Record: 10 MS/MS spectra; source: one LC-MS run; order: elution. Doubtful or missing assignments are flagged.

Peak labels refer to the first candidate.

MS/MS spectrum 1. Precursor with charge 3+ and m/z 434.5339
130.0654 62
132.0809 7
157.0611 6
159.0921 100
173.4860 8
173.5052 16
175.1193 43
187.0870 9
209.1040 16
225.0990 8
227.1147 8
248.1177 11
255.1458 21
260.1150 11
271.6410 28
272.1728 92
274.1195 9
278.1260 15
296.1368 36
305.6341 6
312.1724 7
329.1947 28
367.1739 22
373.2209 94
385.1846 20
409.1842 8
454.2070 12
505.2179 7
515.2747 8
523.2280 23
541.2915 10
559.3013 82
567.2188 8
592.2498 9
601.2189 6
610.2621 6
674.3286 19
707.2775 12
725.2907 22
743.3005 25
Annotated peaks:
175.1193: y1+
272.1728: y2+
373.2209: y3+
559.3013: y4+
674.3286: y5+
296.1368: b3+
367.1739: b4+
454.2070: b5+
743.3005: b8+
255.1458: y2-NH3+
541.2915: y4-H2O+
271.6410: y4-NH3++
278.1260: b3-H2O+
523.2280: b6-H2O+
610.2621: b7-H2O+
305.6341: b7-H2O++
725.2907: b8-H2O+
209.1040: HA internal
225.0990: SH internal
159.0921: W immonium
Peptide: ASHASSSDWTPR
Confidence: 0.99
Lower-ranked matches: none close

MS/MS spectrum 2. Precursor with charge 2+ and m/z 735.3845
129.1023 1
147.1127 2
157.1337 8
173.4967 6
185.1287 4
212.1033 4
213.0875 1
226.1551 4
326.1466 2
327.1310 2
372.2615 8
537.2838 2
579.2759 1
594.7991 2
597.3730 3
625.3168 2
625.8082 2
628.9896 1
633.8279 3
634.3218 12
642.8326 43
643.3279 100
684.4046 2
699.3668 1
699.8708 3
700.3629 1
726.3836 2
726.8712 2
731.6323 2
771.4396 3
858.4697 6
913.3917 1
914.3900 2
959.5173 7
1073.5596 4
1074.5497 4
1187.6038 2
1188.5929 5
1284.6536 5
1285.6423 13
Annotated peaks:
147.1127: y1+
372.2615: y3+
597.3730: y5+
684.4046: y6+
771.4396: y7+
858.4697: y8+
959.5173: y9+
1073.5596: y10+
537.2838: y10++
1188.5929: y11+
594.7991: y11++
1285.6423: y12+
643.3279: y12++
699.8708: y13++
185.1287: b2+
129.1023: y1-H2O+
634.3218: y12-H2O++
157.1337: a2+
726.3836: prec-H2O++
726.8712: prec-NH3++
213.0875: PN(deam) internal
226.1551: PK internal
327.1310: PN(deam)N internal
Peptide: ALPN(deam)NTSSSPQPKK
Confidence: 0.95
Lower-ranked matches: none close

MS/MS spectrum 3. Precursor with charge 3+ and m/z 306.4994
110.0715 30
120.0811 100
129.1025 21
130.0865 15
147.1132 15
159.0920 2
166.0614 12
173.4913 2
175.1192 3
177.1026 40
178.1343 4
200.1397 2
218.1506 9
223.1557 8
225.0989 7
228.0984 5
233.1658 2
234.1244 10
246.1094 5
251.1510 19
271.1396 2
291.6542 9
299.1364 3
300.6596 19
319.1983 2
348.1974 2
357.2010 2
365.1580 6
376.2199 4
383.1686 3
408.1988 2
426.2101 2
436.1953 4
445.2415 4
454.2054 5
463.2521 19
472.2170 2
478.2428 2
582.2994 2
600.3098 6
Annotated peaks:
147.1132: y1+
218.1506: y2+
319.1983: y3+
376.2199: y4+
463.2521: y5+
600.3098: y6+
300.6596: y6++
357.2010: y7++
129.1025: y1-H2O+
130.0865: y1-NH3+
200.1397: y2-H2O+
445.2415: y5-H2O+
582.2994: y6-H2O+
291.6542: y6-H2O++
348.1974: y7-H2O++
177.1026: a2+
223.1557: LH-CO internal
225.0989: HS internal
228.0984: SGT-H2O internal
246.1094: SGT internal
251.1510: LH internal
383.1686: HSGT internal
110.0715: H immonium
120.0811: F immonium
Peptide: GFLHSGTAK
Confidence: 0.99
Lower-ranked matches: none close

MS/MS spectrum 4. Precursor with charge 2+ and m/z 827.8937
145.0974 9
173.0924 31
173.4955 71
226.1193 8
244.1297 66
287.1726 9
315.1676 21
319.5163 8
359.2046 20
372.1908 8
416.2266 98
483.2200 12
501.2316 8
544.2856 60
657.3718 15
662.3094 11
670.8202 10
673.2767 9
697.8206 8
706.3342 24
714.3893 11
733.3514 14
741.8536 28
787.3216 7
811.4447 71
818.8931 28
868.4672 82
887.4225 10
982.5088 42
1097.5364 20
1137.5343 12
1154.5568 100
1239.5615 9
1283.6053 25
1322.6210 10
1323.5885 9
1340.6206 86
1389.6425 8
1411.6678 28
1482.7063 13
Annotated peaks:
359.2046: y3+
416.2266: y4+
544.2856: y5+
657.3718: y6+
714.3893: y7+
811.4447: y8+
868.4672: y9+
982.5088: y10+
1097.5364: y11+
1154.5568: y12+
1283.6053: y13+
1340.6206: y14+
670.8202: y14++
1411.6678: y15+
706.3342: y15++
1482.7063: y16+
741.8536: y16++
173.0924: b2+
244.1297: b3+
315.1676: b4+
372.1908: b5+
501.2316: b6+
673.2767: b8+
787.3216: b9+
1239.5615: b14+
1137.5343: y12-NH3+
1322.6210: y14-H2O+
1323.5885: y14-NH3+
662.3094: y14-NH3++
697.8206: y15-NH3++
226.1193: b3-H2O+
483.2200: b6-H2O+
145.0974: a2+
287.1726: a4+
818.8931: prec-H2O++
Peptide: TAAAGEGDNGPGLQGPSR
Confidence: 0.99
Lower-ranked matches: none close

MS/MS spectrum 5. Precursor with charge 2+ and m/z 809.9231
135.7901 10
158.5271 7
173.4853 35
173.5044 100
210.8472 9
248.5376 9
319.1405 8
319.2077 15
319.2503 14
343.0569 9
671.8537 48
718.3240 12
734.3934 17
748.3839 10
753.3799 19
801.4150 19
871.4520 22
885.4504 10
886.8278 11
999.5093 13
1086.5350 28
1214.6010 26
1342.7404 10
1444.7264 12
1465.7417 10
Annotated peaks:
734.3934: y6+
871.4520: y7+
999.5093: y8+
1086.5350: y9+
1214.6010: y10+
671.8537: y11++
753.3799: y12++
748.3839: b6+
885.4504: b7+
1444.7264: b12+
801.4150: prec-NH3++
Peptide: IYKQSQHMTEVVR
Confidence: 0.99
Lower-ranked matches: none close

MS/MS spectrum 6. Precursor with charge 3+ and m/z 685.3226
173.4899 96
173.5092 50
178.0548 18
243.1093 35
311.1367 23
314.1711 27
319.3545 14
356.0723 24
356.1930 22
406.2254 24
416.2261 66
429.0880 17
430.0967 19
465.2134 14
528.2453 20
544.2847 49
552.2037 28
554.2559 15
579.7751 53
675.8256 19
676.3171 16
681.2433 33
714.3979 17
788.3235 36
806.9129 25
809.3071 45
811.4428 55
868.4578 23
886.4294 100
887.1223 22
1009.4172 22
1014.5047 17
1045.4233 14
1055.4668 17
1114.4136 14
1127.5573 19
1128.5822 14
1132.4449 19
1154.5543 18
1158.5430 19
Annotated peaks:
416.2261: y4+
544.2847: y5+
811.4428: y8+
406.2254: y8++
868.4578: y9+
1154.5543: y12+
311.1367: b3-H2O+
554.2559: b6-H2O+
356.1930: GLQG internal
Peptide: EAQATAAAGEGDNGPGLQGPSR
Confidence: 0.90
Lower-ranked matches: none close

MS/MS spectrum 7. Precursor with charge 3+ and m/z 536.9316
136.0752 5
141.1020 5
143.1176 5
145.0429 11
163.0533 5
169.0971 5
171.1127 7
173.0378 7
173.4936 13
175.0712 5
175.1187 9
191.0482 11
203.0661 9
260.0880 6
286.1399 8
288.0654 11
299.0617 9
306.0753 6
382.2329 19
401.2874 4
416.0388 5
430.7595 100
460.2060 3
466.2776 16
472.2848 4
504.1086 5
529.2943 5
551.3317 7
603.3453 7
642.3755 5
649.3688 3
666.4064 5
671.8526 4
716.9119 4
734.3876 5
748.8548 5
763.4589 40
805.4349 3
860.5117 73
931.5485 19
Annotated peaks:
175.1187: y1+
401.2874: y3+
666.4064: y5+
763.4589: y6+
382.2329: y6++
860.5117: y7+
430.7595: y7++
931.5485: y8+
466.2776: y8++
551.3317: y10++
191.0482: b2+
306.0753: b3+
173.0378: b2-H2O+
288.0654: b3-H2O+
163.0533: a2+
141.1020: AP-CO internal
143.1176: GL-CO internal
169.0971: AP internal
171.1127: GL internal
175.0712: SD-CO internal
203.0661: SD internal
260.0880: SDG internal
286.1399: DGL internal
Peptide: CSDSDGLAPPQHLIR
Confidence: 0.99
Lower-ranked matches: none close

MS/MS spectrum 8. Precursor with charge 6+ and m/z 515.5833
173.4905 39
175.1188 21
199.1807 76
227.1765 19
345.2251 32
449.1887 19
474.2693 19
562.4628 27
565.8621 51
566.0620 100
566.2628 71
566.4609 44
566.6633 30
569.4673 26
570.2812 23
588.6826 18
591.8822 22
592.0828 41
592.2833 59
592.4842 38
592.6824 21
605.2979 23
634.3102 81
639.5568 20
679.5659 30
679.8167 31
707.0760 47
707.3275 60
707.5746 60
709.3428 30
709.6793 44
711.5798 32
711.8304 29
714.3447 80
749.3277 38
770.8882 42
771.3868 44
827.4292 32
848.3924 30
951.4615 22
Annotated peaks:
175.1188: y1+
345.2251: y3+
474.2693: y4+
749.3277: y6+
848.3924: y7+
570.2812: y9++
714.3447: y11++
770.8882: y12++
827.4292: y13++
605.2979: y14+++
227.1765: b2+
709.3428: b6+
199.1807: a2+
771.3868: y12++ M+1
Peptide: IIQC(cam)HGSFATASC(cam)LIC(cam)KYKVDC(cam)EAVR picked at isotope +2
Confidence: 0.75
Lower-ranked matches: IIQ(deam)C(cam)HGSFATASC(cam)LIC(cam)KYKVDC(cam)EAVR picked at isotope +1 - 0.25
The 1 Da shift has two readings: isotope or deamidation.

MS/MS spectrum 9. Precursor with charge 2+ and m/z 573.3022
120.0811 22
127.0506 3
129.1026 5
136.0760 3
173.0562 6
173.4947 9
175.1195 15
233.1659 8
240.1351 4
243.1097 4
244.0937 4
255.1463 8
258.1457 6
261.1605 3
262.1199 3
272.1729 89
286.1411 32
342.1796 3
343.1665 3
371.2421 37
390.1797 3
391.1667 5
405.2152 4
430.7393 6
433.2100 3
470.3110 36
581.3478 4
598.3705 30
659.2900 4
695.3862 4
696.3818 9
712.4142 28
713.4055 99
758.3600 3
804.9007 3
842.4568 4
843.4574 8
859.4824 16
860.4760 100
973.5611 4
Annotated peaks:
175.1195: y1+
272.1729: y2+
371.2421: y3+
470.3110: y4+
598.3705: y5+
713.4055: y6+
860.4760: y7+
430.7393: y7++
973.5611: y8+
173.0562: b2+
286.1411: b3+
433.2100: b4+
255.1463: y2-NH3+
581.3478: y5-NH3+
258.1457: a3+
405.2152: a4+
233.1659: IF-CO internal
244.0937: N(deam)Q internal
261.1605: IF internal
120.0811: F immonium
Peptide: GDIFN(deam)QVVPR
Confidence: 0.99
Lower-ranked matches: none close

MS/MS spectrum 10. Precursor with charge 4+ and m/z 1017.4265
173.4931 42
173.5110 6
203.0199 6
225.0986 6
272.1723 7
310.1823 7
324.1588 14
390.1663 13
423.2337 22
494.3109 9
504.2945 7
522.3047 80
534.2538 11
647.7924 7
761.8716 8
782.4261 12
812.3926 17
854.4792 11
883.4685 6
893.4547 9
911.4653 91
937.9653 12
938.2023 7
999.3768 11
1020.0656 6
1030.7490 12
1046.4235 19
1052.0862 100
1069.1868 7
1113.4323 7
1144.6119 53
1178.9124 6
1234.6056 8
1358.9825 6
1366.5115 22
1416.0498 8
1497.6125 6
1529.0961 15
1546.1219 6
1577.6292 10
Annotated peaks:
534.2538: y5+
999.3768: y9+
1113.4323: y10+
1366.5115: y23++
1416.0498: y24++
1529.0961: y26++
1577.6292: y27++
1052.0862: y27+++
225.0986: b2+
423.2337: b4+
522.3047: b5+
310.1823: b6++
782.4261: b7+
911.4653: b8+
1234.6056: b11+
504.2945: b5-H2O+
893.4547: b8-H2O+
494.3109: a5+
883.4685: a8+
324.1588: EPP internal
390.1663: PYE internal
Peptide: HSVVVPYEPPEVGSDC(cam)TTIHYNYM(ox)C(cam)NSSC(cam)MGGMNR picked at isotope +2
Confidence: 0.85
Lower-ranked matches: none close

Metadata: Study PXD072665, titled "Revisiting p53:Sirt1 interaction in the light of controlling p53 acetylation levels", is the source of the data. The sample comes from Homo sapiens. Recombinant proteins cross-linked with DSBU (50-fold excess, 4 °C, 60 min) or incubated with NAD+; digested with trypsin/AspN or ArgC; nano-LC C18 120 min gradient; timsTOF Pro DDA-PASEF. Conditions of this sample: material: recombinant acetylated p53 with Sirt1; genotype: p53 wild type (tetrameric), acetylated by p300; treatment: Sirt1 deacetylation with NAD+; time: 0 min after Sirt1 addition; extract: ArgC digest. Digestion enzyme: trypsin. Tandem mass spectra were obtained by HCD.